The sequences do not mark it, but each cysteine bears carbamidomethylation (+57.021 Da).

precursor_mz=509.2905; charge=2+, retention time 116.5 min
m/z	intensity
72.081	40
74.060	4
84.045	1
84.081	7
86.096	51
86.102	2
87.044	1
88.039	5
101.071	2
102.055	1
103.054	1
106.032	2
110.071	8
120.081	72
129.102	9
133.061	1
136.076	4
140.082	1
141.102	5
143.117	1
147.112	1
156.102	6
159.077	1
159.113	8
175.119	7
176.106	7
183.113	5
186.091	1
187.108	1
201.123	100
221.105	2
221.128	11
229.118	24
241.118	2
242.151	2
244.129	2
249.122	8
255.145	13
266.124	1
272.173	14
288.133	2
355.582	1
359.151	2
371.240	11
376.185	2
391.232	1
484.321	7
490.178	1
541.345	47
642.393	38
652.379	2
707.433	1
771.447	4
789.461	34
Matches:
1) DIFTGIVPR | 0.99
Modifications: none
Calculated monoisotopic mass: 1016.5655 Da
Precursor mass error: +0.9 ppm
Intensity explained: 84%
Bonds covered: 7 of 8
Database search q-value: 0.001
Source protein: Alanine--tRNA ligase (alaS, P56452)
Peak labels:
72.081	40	imm V
74.060	4	imm T
84.045	1	unassigned
84.081	7	unassigned
86.096	51	imm L/I
86.102	2	unassigned
87.044	1	unassigned
88.039	5	a1
101.071	2	unassigned
102.055	1	unassigned
103.054	1	unassigned
106.032	2	unassigned
110.071	8	unassigned
120.081	72	imm F
129.102	9	unassigned
133.061	1	unassigned
136.076	4	unassigned
140.082	1	unassigned
141.102	5	unassigned
143.117	1	unassigned
147.112	1	unassigned
156.102	6	unassigned
159.077	1	int TG
159.113	8	unassigned
175.119	7	y1
176.106	7	unassigned
183.113	5	unassigned
186.091	1	unassigned
187.108	1	unassigned
201.123	100	a2
221.105	2	unassigned
221.128	11	int FT-28
229.118	24	b2
241.118	2	unassigned
242.151	2	unassigned
244.129	2	unassigned
249.122	8	int FT
255.145	13	y2-17
266.124	1	unassigned
272.173	14	y2
288.133	2	unassigned
355.582	1	unassigned
359.151	2	unassigned
371.240	11	y3
376.185	2	b3
391.232	1	unassigned
484.321	7	y4
490.178	1	unassigned
541.345	47	y5
642.393	38	y6
652.379	2	unassigned
707.433	1	unassigned
771.447	4	y7-18
789.461	34	y7

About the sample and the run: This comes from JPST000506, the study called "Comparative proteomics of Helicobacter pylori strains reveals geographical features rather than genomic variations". Sample conditions: organism: Helicobacter pylori. Enzyme used for proteolysis: trypsin.